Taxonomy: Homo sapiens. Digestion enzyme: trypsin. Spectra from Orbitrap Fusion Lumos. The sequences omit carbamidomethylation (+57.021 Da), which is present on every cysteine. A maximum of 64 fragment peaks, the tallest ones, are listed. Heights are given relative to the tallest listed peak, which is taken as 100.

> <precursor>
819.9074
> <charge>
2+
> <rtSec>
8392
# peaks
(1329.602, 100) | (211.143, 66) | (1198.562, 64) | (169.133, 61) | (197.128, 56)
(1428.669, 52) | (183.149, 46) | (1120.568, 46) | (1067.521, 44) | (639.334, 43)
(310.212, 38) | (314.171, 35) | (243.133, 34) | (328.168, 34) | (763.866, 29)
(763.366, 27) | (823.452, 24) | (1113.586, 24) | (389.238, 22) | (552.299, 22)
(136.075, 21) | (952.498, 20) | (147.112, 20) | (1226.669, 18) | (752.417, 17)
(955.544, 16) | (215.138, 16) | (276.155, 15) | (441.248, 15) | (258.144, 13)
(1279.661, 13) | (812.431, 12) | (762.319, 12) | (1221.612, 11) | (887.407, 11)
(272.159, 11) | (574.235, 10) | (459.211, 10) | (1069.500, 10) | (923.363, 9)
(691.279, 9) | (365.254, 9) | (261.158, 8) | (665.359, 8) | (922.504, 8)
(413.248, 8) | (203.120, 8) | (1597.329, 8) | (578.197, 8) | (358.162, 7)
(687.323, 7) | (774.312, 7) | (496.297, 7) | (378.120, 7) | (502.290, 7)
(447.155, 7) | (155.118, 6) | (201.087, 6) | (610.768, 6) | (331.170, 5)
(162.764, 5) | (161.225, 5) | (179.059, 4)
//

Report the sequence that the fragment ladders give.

Given a precursor m/z of 819.9074 and a charge of 2+, the neutral mass equals 1637.800 Da.

y series, reading in from the C-terminus, initial value water plus a proton (19.018):
y1 147.112: +128.094 = K
y2 276.155: +129.043 = E
y3 389.238: +113.083 = L/I
y4 552.299: +163.061 = Y
y5 639.334: +87.035 = S
y6 752.417: +113.083 = L/I
y7 823.452: +71.035 = A
y8 952.498: +129.046 = E
y9 1067.521: +115.023 = D
y10 1198.562: +131.041 = M
y11 1329.602: +131.040 = M
y12 1428.669: +99.067 = V
Gap between the last y ion and the whole peptide (MH+): 210.14 = tentatively L/I + P, order unknown

b ions read from the N-terminal end; the starting point is a proton (1.007):
b2 211.143: +210.136 = tentatively L/I + P, order unknown
b3 310.212: +99.069 = V
b4 441.248: +131.036 = M
b6 687.323: +246.075 = tentatively D + M, order unknown
b8 887.407: +200.084 = tentatively A + E, order unknown

So far the sequence reads <210.136>VMMDEALSYLEK, with masses in place of the unread parts. L stands for leucine or isoleucine, which have the same mass.

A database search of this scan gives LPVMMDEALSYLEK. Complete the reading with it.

210.136 = LP (calculated 210.137)
Total: 1637.804 Da calculated, 1637.800 Da from the precursor.

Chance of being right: 99%
Peak identities: 1329.602 -> y11 | 211.143 -> b2 | 1198.562 -> y10 | 169.133 -> int(PV-CO) | 197.128 -> int(PV) | 1428.669 -> y12 | 183.149 -> a2 | 1067.521 -> y9 | 639.334 -> y5 | 310.212 -> b3 | 314.171 -> int(EAL) | 243.133 -> int(LE) | 328.168 -> int(PVM) | 763.866 -> y13(2+) iso1 | 763.366 -> y13(2+) | 823.452 -> y7 | 389.238 -> y3 | 552.299 -> y4 | 136.075 -> immonium Y | 952.498 -> y8 | 147.112 -> y1 | 752.417 -> y6 | 215.138 -> int(LE-CO) | 276.155 -> y2 | 441.248 -> b4 | 258.144 -> y2-H2O | 887.407 -> b8 | 272.159 -> int(ALS) | 574.235 -> int(PVMMD) | 459.211 -> int(PVMM) | 1069.500 -> b10-H2O | 687.323 -> b6 | 447.155 -> int(MDEA) | 201.087 -> int(EA)